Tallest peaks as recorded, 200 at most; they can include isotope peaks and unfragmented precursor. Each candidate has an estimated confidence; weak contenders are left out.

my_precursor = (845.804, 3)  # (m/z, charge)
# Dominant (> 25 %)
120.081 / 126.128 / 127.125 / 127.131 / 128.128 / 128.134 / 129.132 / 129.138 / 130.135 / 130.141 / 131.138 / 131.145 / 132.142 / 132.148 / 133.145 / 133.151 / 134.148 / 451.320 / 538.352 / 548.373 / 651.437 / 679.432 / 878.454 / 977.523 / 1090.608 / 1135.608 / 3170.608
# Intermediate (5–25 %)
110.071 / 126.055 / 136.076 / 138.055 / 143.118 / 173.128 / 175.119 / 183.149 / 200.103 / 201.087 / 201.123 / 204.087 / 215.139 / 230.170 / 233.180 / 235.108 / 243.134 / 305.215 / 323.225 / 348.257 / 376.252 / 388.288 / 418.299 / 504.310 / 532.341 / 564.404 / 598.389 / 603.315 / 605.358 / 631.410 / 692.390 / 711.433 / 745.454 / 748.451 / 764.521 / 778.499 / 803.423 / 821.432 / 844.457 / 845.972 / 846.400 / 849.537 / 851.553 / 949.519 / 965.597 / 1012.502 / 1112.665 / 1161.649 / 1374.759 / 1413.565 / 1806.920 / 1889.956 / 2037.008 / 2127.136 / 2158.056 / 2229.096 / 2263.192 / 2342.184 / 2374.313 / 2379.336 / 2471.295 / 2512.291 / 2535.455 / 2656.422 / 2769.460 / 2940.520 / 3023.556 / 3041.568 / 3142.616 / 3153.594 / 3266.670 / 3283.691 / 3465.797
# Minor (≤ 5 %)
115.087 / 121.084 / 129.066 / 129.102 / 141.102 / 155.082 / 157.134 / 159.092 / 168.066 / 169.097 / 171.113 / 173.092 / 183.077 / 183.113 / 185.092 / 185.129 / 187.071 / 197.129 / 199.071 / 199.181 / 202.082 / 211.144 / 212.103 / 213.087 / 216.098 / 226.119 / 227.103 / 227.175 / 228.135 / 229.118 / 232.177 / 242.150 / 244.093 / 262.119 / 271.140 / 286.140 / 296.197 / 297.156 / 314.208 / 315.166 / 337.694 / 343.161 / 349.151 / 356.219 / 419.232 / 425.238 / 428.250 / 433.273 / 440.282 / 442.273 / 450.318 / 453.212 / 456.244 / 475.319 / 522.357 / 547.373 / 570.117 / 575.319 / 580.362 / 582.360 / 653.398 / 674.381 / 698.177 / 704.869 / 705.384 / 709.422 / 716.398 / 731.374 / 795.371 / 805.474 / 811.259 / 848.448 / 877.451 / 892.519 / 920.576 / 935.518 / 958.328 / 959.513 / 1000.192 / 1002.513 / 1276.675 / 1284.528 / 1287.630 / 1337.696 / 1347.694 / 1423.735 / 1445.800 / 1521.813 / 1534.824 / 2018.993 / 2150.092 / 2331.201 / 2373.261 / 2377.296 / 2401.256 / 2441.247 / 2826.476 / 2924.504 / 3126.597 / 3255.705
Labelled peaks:
451.320 → y1 +K[+304.2071]
538.352 → y2 +S
651.437 → y3 +L
764.521 → y4 +L
851.553 → y5 +S
965.597 → y6 +N
1112.665 → y7 +F
1374.759 → y9 +N[+0.9840]F
1445.800 → y10 +A
376.252 → b1 +[+304.2071]-A
433.273 → b2 +G
504.310 → b3 +A
605.358 → b4 +T
692.390 → b5 +S
821.432 → b6 +E
878.454 → b7 +G
977.523 → b8 +V
1090.608 → b9 +L
1161.649 → b10 +A
1276.675 → b11 +N[+0.9840]
1423.735 → b12 +F
674.381 → b5-H2O
803.423 → b6-H2O
959.513 → b8-H2O
348.257 → a1
129.066 → GA internal
155.082 → AT-H2O internal
157.134 → LA-CO internal
173.092 → AT internal
173.128 → SL-CO internal
183.113 → SL-H2O internal
185.129 → LA internal
187.071 → EG internal
199.181 → LL-CO internal
201.123 → SL internal
202.082 → NS internal
227.175 → LL internal
262.119 → FN internal
286.140 → EGV internal
296.197 → SLL-H2O internal
297.156 → NSL-H2O internal
314.208 → SLL internal
315.166 → NSL internal
349.151 → FNS internal
428.250 → NSLL internal
120.081 → Imm-F
305.215 → tag ion
126.128 → reporter
127.125 → reporter
127.131 → reporter
128.128 → reporter
128.134 → reporter
129.132 → reporter
129.138 → reporter
130.135 → reporter
130.141 → reporter
131.138 → reporter
131.145 → reporter
132.142 → reporter
132.148 → reporter
133.145 → reporter
133.151 → reporter
134.148 → reporter
121.084 → Imm-F 13C
Proposed peptides:
1. [+304.2071]-AGATSEGVLAN[+0.9840]FFNSLLSK[+304.2071] - almost certain, 99%
Mods: a TMTpro tag on the N-terminus, deamidation on N11 and a TMTpro tag on K19 | Chemical formula: C102[13C]14H185N23[15N]4O35 | Intensity explained: 59% | Bond coverage: 18 of 18 | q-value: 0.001 | Protein match: Cytoplasmic dynein 1 light intermediate chain 1 (Dync1li1, Q9QXU8) | Location: 436-454 | Neutral mass: 2534.390 Da

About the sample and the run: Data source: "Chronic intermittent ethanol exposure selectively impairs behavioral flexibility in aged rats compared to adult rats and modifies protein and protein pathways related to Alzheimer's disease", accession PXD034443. The sample was prepared from Rattus norvegicus. enzyme=trypsin. Data acquired on Q Exactive HF.